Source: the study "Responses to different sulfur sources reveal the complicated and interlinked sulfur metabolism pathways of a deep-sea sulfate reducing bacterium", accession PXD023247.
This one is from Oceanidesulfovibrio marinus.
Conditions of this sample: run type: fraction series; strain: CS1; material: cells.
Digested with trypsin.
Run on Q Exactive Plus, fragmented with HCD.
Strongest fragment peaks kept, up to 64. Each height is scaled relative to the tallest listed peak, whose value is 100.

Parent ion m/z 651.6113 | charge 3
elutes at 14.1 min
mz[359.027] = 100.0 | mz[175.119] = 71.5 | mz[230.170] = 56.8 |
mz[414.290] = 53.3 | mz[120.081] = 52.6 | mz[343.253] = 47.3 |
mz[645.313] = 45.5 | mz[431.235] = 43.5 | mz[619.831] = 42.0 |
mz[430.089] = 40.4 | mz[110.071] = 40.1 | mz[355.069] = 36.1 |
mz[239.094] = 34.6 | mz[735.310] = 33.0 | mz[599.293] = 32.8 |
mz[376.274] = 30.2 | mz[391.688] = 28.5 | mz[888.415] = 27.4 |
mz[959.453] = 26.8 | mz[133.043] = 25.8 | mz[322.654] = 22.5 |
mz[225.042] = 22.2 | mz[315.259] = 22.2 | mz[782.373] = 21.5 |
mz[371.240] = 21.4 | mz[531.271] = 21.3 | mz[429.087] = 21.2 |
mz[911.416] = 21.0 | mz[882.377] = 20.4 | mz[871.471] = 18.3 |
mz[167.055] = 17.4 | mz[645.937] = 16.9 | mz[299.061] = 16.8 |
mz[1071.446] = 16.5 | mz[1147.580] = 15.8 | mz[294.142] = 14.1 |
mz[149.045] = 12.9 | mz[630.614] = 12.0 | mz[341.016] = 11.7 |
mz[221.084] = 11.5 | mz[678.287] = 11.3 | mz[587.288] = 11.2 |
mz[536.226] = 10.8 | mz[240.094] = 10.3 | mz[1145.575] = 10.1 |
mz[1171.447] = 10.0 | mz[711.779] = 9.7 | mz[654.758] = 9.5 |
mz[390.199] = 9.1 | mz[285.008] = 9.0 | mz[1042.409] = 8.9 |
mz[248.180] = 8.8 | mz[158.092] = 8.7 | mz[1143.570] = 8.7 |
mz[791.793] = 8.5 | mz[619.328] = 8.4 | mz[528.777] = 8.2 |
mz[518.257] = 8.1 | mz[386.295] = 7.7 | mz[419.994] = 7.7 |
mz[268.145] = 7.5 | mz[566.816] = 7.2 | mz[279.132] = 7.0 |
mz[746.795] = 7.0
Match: [TMT6plex]-C[Carbamidomethyl]AGC[Carbamidomethyl]GFC[Carbamidomethyl]EHNC[Carbamidomethyl]PVR - high, 99%
Molecular formula: C75[13C]4H122N25[15N]O24S4
Calculated monoisotopic mass: 1951.8113 Da
Error: +0.4 ppm
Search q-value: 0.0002
Residues the ladder does not order: P12-V13
Peak assignments:
175.119: y1
371.240: y3
531.271: y4
645.313: y5
782.373: y6
391.688: y6++
911.416: y7
1071.446: y8
536.226: y8++
746.795: y12++
390.199: b1
518.257: b3
678.287: b4
735.310: b5
882.377: b6
1042.409: b7
1171.447: b8
654.758: b9++
711.779: b10++
791.793: b11++
158.092: y1-NH3
645.937: prec-NH3+++
110.071: immonium H
120.081: immonium F
133.043: immonium C(cam)
230.170: intact tag
Likely co-fragmented peptide: [TMT6plex]-IAPASSDNAAR/2 at m/z 651.35, with b2 414.290, y4 431.235, b7 871.471, y9 888.415, y10 959.453